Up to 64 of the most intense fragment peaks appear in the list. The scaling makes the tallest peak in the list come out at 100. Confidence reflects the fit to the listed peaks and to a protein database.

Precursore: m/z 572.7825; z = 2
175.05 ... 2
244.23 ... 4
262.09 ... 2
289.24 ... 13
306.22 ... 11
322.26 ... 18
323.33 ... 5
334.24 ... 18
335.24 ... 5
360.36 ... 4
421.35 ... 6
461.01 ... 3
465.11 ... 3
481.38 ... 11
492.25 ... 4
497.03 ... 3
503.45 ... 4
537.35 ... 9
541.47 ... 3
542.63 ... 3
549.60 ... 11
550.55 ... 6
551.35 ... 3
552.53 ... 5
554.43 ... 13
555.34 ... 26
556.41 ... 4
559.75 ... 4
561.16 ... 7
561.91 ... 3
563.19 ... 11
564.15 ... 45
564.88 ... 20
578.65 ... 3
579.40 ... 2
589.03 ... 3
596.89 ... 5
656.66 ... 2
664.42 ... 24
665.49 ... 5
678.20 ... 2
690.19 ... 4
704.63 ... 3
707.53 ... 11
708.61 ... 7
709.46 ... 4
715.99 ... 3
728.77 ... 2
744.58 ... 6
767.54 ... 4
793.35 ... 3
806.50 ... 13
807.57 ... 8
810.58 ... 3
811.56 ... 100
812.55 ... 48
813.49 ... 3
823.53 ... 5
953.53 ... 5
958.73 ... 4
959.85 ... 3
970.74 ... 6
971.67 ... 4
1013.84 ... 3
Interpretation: WFFDQVFR
Estimated confidence: 0.99
Monoisotopic mass: 1143.5502 Da
Precursor error: +0.2 ppm
Protein match: NADH-ubiquinone oxidoreductase chain 5 (nad5, F2YI94)
Position in protein: 566-573
Species: Selaginella moellendorffii
Fragment ions: 322.26: y2; 421.35: y3; 549.60: y4; 664.42: y5; 811.56: y6; 958.73: y7; 334.24: b2; 481.38: b3; 823.53: b6; 707.53: b5-NH3; 806.50: b6-NH3; 953.53: b7-NH3; 306.22: a2; 564.15: precursor-H2O(2+); 665.49: y5 isotope; 807.57: b6-NH3 isotope; 812.55: y6 isotope; 959.85: y7 isotope

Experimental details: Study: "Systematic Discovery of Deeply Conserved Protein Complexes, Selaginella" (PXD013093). Origin (species): Selaginella moellendorffii. Protease: trypsin. MS instrument: Orbitrap Fusion Lumos. Low-resolution MS/MS; allow 0.5 m/z on fragment masses.